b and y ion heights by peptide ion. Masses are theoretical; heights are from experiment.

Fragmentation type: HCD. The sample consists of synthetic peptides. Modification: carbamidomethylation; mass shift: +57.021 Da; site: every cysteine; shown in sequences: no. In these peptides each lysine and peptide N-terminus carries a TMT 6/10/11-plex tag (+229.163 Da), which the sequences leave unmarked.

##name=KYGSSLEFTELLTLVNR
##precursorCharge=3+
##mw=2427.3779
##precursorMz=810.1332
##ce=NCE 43
M/Z;Int.;annotation
175.119;50;y1
289.162;10;y2
294.218;13;b1++
375.749;7;b2++
388.230;14;y3
404.260;6;b3++
447.776;24;b4++
491.292;67;b5++
501.314;16;y4
547.834;35;b6++
587.428;17;b1
602.362;32;y5
612.355;100;b7++
685.890;32;b8++
715.446;31;y6
736.414;23;b9++
800.935;37;b10++
828.530;34;y7
857.477;9;b11++
894.545;7;b4
957.573;23;y8
981.577;9;b5
1058.620;23;y9
1094.661;4;b6
1205.689;13;y10
1223.704;10;b7
1334.731;10;y11

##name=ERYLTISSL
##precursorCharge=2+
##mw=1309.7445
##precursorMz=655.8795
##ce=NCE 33
M/Z;Int.;annotation
132.102;21;y1
219.134;65;y2
306.166;23;y3
359.213;9;b1
396.234;9;b4++
419.250;3;y4
446.758;39;b5++
503.300;57;b6++
515.314;7;b2
520.298;3;y5
546.816;100;b7++
590.332;99;b8++
633.382;7;y6
678.377;3;b3
791.461;6;b4
892.509;12;b5
952.546;6;y8
1005.593;17;b6
1092.625;13;b7
1179.657;4;b8

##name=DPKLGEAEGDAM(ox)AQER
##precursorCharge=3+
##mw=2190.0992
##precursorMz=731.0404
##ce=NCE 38
M/Z;Int.;annotation
175.119;32;y1
304.162;3;y2
345.197;100;b1
400.258;11;b3++
432.220;4;y3
456.800;13;b4++
485.310;9;b5++
503.257;8;y4
549.832;29;b6++
585.350;12;b7++
649.871;14;b8++
678.382;4;b9++
721.330;4;y6
735.896;33;b10++
771.414;11;b11++
844.932;2;b12++
880.451;1;b13++
893.378;1;y8
923.962;7;y15++

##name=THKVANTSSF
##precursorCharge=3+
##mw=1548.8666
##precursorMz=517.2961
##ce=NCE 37
M/Z;Int.;annotation
166.086;75;y1
234.642;12;b2++
253.118;40;y2
331.218;7;b1
413.271;79;b3++
462.805;56;b4++
468.277;9;b2
498.324;75;b5++
555.345;100;b6++
605.869;38;b7++
649.385;31;b8++
692.901;5;b9++

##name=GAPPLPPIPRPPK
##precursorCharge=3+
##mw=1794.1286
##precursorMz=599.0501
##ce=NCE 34
M/Z;Int.;annotation
285.694;9;y3++
287.192;19;b1
358.229;100;b2
376.276;16;y1
412.271;16;y5++
455.282;14;b3
473.328;7;y2
517.340;3;y7++
565.866;92;y8++
570.381;44;y3
613.385;38;b10++
622.408;5;y9++
665.418;74;b5
670.934;17;y10++
719.461;99;y11++
754.979;7;y12++
762.471;1;b6
823.535;9;y5
972.608;6;b8
1033.672;7;y7
1130.725;15;y8
1243.809;1;y9
1340.862;2;y10